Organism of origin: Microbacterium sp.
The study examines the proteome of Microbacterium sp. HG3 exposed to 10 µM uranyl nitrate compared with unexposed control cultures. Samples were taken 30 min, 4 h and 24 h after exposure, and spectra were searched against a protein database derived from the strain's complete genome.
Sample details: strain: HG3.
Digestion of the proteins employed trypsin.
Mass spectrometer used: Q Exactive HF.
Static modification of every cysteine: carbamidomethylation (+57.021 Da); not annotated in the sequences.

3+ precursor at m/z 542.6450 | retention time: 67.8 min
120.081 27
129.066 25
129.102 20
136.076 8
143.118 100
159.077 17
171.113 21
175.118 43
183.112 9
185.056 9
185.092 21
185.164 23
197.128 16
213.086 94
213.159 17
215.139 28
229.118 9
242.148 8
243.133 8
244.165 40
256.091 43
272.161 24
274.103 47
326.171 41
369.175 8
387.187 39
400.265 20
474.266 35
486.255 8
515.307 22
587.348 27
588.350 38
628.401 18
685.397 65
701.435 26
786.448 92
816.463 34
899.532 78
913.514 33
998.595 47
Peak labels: 786.45 = y7, 899.53 = y8, 685.40 = y6, 998.60 = y9, 274.10 = internal DSA, 256.09 = internal DSA-H2O, 244.17 = y2, 387.19 = internal IDSA, 129.07 = b2, 272.16 = internal SAL, 129.10 = y1-H2O, 400.27 = y3, 242.15 = b3
Shortlist:
- AGIDSALVLTGIDRPK	0.99
Mods: none
Calculated mass: 1624.9148 Da
Precursor error: -1.0 ppm
Matched intensity: 43%
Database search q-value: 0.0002
Order not fixed by the main ion series: A1-G2, D4-L7, G11-D13, P15-K16